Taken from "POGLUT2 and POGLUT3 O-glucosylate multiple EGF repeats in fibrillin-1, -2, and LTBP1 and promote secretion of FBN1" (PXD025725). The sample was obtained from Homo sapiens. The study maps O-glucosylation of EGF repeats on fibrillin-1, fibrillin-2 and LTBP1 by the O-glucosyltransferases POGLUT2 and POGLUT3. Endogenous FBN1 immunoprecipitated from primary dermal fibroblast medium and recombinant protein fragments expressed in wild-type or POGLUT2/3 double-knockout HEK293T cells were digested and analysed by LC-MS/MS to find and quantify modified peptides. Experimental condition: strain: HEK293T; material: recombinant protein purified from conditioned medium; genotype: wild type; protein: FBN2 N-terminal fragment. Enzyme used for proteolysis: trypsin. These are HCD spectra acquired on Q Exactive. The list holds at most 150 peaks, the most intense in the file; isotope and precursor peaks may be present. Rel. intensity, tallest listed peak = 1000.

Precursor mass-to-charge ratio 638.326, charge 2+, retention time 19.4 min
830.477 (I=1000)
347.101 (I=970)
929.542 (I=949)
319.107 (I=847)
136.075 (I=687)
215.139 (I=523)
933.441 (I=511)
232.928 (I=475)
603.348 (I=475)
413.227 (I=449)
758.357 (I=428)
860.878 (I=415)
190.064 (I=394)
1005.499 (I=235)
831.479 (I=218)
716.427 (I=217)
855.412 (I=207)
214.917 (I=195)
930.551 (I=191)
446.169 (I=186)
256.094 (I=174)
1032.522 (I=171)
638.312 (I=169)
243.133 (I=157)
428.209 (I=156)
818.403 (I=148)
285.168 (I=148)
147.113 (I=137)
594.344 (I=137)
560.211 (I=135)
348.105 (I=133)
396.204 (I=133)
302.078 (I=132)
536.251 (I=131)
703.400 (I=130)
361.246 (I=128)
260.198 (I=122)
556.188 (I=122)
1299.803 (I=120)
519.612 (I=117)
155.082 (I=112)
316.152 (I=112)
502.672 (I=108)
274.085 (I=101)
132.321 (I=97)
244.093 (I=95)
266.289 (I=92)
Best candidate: [Carbamidomethyl]-C[Carbamidomethyl]EVNINGATLK (prob. 70%)
Measured neutral mass: 1274.637 Da
Labelled peaks: 147.113 = y1, 260.198 = y2, 361.246 = y3, 603.348 = y6, 716.427 = y7, 830.477 = y8, 929.542 = y9, 347.101 = b2, 446.169 = b3, 560.211 = b4, 190.064 = a1, 319.107 = a2, 215.139 = internal TL, 348.105 = b2 iso1, 831.479 = y8 iso1, 930.551 = y9 iso1